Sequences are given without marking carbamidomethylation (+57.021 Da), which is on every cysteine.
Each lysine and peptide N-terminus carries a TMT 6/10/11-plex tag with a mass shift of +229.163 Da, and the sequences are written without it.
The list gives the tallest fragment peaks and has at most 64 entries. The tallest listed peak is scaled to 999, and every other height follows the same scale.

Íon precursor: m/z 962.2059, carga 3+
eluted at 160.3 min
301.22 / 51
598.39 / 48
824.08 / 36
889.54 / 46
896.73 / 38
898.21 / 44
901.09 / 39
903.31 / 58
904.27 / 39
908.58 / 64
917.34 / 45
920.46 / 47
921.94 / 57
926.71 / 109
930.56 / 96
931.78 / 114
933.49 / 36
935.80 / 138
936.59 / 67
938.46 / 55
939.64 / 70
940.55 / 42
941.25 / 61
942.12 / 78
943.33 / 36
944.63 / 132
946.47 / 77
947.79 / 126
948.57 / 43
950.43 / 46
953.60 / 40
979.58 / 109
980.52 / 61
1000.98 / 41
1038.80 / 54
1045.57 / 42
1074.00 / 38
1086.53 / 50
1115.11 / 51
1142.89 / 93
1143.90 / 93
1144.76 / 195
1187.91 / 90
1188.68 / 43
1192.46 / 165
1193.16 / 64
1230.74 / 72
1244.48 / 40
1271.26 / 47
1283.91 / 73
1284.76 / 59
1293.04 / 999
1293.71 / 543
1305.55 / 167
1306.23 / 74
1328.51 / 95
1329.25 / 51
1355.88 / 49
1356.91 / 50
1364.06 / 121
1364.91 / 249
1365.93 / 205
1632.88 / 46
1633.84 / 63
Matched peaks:
301.22,b1
598.39,b4
938.46,y18²⁺
944.63,b17-H2O²⁺
953.60,b17²⁺
979.58,y9
980.52,y9 isotope
1142.89,b21²⁺
1143.90,y22²⁺
1187.91,y23²⁺
1192.46,b22²⁺
1244.48,y24²⁺
1293.04,y25²⁺
1305.55,b24²⁺
1355.88,b25²⁺
1632.88,y16
Top candidate: APLSPSLNSRPSPISATPPALVPETR
Est. probability: 99%
Modified residues: only the fixed ones
Intensity explained: 36%
Protein: F-box only protein 42 (Fbxo42, Q6PDJ6)
Species: Mus musculus
Precursor neutral mass: 2883.596 Da

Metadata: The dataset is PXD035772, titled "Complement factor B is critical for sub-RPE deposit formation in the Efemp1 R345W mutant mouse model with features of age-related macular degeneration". The sample was sourced from Mus musculus. Digest: trypsin. How were the spectra acquired? On Orbitrap Fusion Lumos, using CID. Fragment tolerance: 0.5 m/z.